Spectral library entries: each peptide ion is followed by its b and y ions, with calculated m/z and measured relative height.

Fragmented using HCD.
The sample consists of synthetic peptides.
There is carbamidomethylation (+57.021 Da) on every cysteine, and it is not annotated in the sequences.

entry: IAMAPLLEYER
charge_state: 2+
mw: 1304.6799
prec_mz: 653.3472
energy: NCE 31
m/z  Relative intensity  annotation
175.119  343  y1+
185.128  584  b2+
304.162  18  y2+
316.169  330  b3+
387.206  117  b4+
460.248  138  y7++
467.225  104  y3+
484.259  17  b5+
495.766  4  y8++
596.267  143  y4+
709.352  151  y5+
710.427  6  b7+
822.436  114  y6+
839.470  8  b8+
919.488  999  y7+
990.525  143  y8+
1121.566  205  y9+
1192.603  87  y10+

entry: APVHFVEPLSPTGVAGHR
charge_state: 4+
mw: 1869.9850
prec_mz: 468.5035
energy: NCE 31
m/z  Relative intensity  annotation
156.593  26  y2++
169.097  71  b2+
175.119  903  y1+
220.622  175  y4++
233.130  9  y7+++
265.480  83  y8+++
268.166  21  b3+
270.156  30  y5++
298.667  103  y6++
349.191  141  y7++
364.537  103  y11+++
369.199  490  y3+
390.706  189  b7++
397.717  504  y8++
405.224  153  b4+
439.232  448  b8++
440.236  999  y4+
441.233  663  y9++
495.774  57  b9++
497.775  55  y10++
535.283  38  y15+++
539.305  211  y5+
546.301  102  y11++
552.293  214  b5+
568.306  22  y16+++
596.326  638  y6+
600.657  17  y17+++
638.340  69  b12++
651.361  208  b6+
666.851  5  b13++
697.374  362  y7+
780.404  459  b7+
780.414  459  b16++
794.427  508  y8+
881.459  295  y9+
990.541  38  b9+
1077.573  51  b10+
1091.596  8  y11+
1220.638  7  y12+

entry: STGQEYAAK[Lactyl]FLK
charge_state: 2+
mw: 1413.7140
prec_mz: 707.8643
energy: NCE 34
m/z  Relative intensity  annotation
147.113  615  y1+
189.087  500  b2+
260.197  400  y2+
374.167  78  b4+
407.265  387  y3+
503.210  77  b5+
607.381  367  y4+
678.419  565  y5+
749.456  975  y6+
912.519  999  y7+
1041.562  884  y8+
1226.642  401  y10+

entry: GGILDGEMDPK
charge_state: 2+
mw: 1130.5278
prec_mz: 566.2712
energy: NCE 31
m/z  Relative intensity  annotation
115.050  21  b2+
147.113  205  y1+
228.134  603  b3+
244.166  999  y2+
310.141  12  y5++
341.218  67  b4+
359.193  69  y3+
452.708  27  y8++
456.245  63  b5+
490.233  86  y4+
537.760  9  y10++
619.276  40  y5+
676.297  322  y6+
791.324  459  y7+
888.377  11  b9+
904.408  434  y8+
1017.492  2  y9+

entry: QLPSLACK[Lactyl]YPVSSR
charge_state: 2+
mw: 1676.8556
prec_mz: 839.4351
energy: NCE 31
m/z  Relative intensity  annotation
175.119  262  y1+
242.150  312  b2+
262.151  100  y2+
339.203  81  b3+
349.183  331  y3+
426.235  27  b4+
448.251  57  y4+
454.745  9  y7++
485.755  98  b8++
539.319  102  b5+
545.304  999  y5+
567.287  12  b9++
610.356  56  b6+
626.821  9  y10++
708.367  436  y6+
908.484  290  y7+
1068.514  5  y8+
1230.619  7  b10+
1329.687  6  b11+
1416.719  10  b12+
1503.751  4  b13+

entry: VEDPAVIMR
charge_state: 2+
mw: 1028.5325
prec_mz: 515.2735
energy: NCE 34
m/z  Relative intensity  annotation
175.119  134  y1+
229.118  196  b2+
306.159  43  y2+
343.705  133  y6++
344.145  72  b3+
401.218  7  y7++
419.243  117  y3+
512.235  11  b5+
518.312  130  y4+
589.349  147  y5+
611.304  5  b6+
686.402  999  y6+
801.429  325  y7+
930.471  124  y8+

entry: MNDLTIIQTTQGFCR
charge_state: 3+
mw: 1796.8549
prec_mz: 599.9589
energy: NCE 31
m/z  Relative intensity  annotation
175.119  839  y1+
241.613  20  y3++
246.091  226  b2+
270.123  62  y4++
335.150  97  y2+
361.118  421  b3+
384.677  44  y6++
474.202  125  b4+
482.218  135  y3+
499.230  61  y8++
539.240  999  y4+
575.249  129  b5+
612.314  73  y10++
667.298  805  y5+
688.333  207  b6+
719.380  20  y12++
768.346  550  y6+
801.417  27  b7+
869.393  547  y7+
997.452  249  y8+
1110.536  93  y9+
1324.668  25  y11+

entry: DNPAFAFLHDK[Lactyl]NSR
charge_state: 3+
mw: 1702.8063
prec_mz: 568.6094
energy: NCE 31
m/z  Relative intensity  annotation
175.119  498  y1+
327.130  66  b3+
346.172  29  y5++
376.194  41  y3+
414.702  256  y6++
471.244  74  y7++
507.246  6  b9++
544.778  369  y8++
576.310  259  y4+
580.296  622  y9++
653.831  999  y10++
689.349  839  y11++
691.337  499  y5+
737.875  765  y12++
763.341  34  b7+
765.355  6  b13++
828.396  758  y6+
941.480  416  y7+
1088.548  145  y8+
1159.585  57  y9+
1306.654  107  y10+

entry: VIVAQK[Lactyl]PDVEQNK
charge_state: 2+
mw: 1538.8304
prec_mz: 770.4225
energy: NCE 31
m/z  Relative intensity  annotation
147.113  82  y1+
213.160  959  b2+
261.156  66  y2+
312.228  216  b3+
383.265  206  b4+
389.214  61  y3+
415.206  10  y7++
462.263  5  b8++
511.324  40  b5+
515.264  46  y8++
518.257  117  y4+
579.293  77  y9++
614.812  7  y10++
617.325  144  y5+
664.346  31  y11++
711.440  61  b6+
732.352  26  y6+
829.405  999  y7+
1029.521  217  y8+
1157.580  64  y9+
1228.617  201  y10+
1327.685  112  y11+

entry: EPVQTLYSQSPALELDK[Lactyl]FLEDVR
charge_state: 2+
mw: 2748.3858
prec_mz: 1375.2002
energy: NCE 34
m/z  Relative intensity  annotation
175.119  349  y1+
227.103  128  b2+
274.187  999  y2+
389.214  158  y3+
454.230  121  b4+
518.257  103  y4+
555.277  76  b5+
631.341  154  y5+
778.409  164  y6+
978.525  534  y7+
1093.552  143  y8+
1206.636  170  y9+
1335.679  189  y10+
1448.763  73  y11+
1519.800  83  y12+
1616.853  630  y13+
1703.885  366  y14+
1831.944  100  y15+
1918.976  276  y16+